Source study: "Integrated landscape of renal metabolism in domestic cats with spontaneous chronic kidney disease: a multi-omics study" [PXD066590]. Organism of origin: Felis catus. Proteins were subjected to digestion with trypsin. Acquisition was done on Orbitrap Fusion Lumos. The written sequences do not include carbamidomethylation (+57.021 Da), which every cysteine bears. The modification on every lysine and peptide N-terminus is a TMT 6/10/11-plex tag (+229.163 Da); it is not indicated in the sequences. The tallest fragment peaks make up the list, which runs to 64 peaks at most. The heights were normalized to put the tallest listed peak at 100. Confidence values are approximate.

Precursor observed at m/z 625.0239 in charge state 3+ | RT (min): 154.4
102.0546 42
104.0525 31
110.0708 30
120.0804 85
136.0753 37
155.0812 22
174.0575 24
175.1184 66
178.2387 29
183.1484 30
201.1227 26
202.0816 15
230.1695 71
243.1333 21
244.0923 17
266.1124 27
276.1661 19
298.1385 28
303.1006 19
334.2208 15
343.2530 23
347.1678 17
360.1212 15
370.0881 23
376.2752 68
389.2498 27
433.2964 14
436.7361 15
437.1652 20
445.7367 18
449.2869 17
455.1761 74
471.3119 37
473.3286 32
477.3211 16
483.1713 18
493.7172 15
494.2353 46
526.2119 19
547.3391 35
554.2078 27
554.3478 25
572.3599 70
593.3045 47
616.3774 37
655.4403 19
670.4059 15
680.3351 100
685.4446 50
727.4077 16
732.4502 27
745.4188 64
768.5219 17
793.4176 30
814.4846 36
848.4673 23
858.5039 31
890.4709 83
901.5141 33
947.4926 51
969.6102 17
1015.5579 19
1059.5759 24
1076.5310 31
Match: IQTLESNLENLLTR (confidence 99%)
Chemical formula: C78[13C]4H142N21[15N]O27 | Calculated monoisotopic mass: 1872.0519 Da | Precursor mass error: -1.1 ppm | Bond coverage: 12 of 13 | Protein match: TBC1 domain family member 4 (TBC1D4, A0ABI7W380) | Residues: 1218-1231 | Organism: Felis catus | Precursor neutral mass: 1872.050 Da
Assignments:
tag ion 230.1695
b3 572.3599
y1 175.1184
y6 745.4188
b4 685.4446
Imm-E 102.0546
y5 616.3774
b2 471.3119
b5 814.4846
b6 901.5141
y7 858.5039
y3 389.2498
b3-H2O 554.3478
y9 1059.5759
b1 343.2530
b7 1015.5579
y2 276.1661
y6-H2O 727.4077